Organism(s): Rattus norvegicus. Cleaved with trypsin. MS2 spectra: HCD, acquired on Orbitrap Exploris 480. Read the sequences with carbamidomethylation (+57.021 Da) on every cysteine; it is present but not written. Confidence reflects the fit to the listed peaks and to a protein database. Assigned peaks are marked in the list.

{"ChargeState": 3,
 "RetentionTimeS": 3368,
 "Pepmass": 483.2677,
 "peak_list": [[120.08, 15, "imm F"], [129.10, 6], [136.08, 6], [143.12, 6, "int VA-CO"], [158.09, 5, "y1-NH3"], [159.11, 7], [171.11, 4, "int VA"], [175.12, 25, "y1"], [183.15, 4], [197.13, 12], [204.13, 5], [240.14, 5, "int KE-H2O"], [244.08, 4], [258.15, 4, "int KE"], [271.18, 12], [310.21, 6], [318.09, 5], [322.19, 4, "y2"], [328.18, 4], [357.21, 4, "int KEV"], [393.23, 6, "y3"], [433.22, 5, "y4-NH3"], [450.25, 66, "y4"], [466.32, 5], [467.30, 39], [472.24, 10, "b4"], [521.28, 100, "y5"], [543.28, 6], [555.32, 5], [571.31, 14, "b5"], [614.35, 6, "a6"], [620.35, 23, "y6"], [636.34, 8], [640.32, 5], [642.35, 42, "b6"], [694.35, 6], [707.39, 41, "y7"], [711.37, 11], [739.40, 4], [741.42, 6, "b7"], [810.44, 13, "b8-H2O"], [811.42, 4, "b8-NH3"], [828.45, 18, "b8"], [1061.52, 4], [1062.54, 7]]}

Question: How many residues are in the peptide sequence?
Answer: Residue count: 14.

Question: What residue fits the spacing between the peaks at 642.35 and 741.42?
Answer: The interval measures 99.07 and matches valine (V), residue mass 99.07.

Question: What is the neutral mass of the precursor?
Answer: 1446.781 Da; that is (m/z − 1.00728) times 3.

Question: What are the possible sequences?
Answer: {"DKEVVAVSVAGAFR": "98%"}

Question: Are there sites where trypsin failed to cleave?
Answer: n = 1; after K2.